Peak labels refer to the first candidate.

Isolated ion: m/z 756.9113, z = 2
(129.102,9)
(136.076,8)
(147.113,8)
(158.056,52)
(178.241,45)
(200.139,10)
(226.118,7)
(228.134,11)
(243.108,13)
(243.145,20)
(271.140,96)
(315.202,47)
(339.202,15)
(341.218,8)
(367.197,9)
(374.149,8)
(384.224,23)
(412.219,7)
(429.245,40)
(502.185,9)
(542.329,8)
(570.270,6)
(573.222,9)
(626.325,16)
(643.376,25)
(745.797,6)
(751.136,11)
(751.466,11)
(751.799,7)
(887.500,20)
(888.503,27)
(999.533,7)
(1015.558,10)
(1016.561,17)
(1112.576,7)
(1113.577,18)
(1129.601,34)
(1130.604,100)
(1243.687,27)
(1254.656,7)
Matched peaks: y1 +K (147.11), y3 +PA (315.20), y4 +N (429.25), y5 +I (542.33), y6 +T (643.38), y8 +ML (887.50), y9 +Q (1015.56), y10 +N (1129.60), b1 +[Carbamyl]-N (158.06), b2 +L (271.14), b3 +I (384.22), b5 +NQ (626.33), y1-H2O (129.10), y2-H2O (200.14), y4-NH3 (412.22), y10-NH3 (1112.58), b3-NH3 (367.20), a2 (243.15), int(IN) (228.13), int(NQ) (243.11), int(LIN) (341.22), int(NQM) (374.15)
First choice: [Carbamyl]-NLINQMLTINPAK
Est. probability: 0.90
Mods: carbamylation on the N-terminus
Molecular formula: C65H113N19O20S
Calculated monoisotopic mass: 1511.8130 Da
Explained intensity: 59%
Bonds covered: 10 of 12

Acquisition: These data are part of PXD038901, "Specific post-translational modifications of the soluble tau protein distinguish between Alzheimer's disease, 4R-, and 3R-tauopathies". The material is from Homo sapiens. Recorded for this sample: material: post mortem brain cortex. Enzyme used for proteolysis: trypsin. How were the spectra acquired? On Orbitrap Fusion Lumos, using HCD.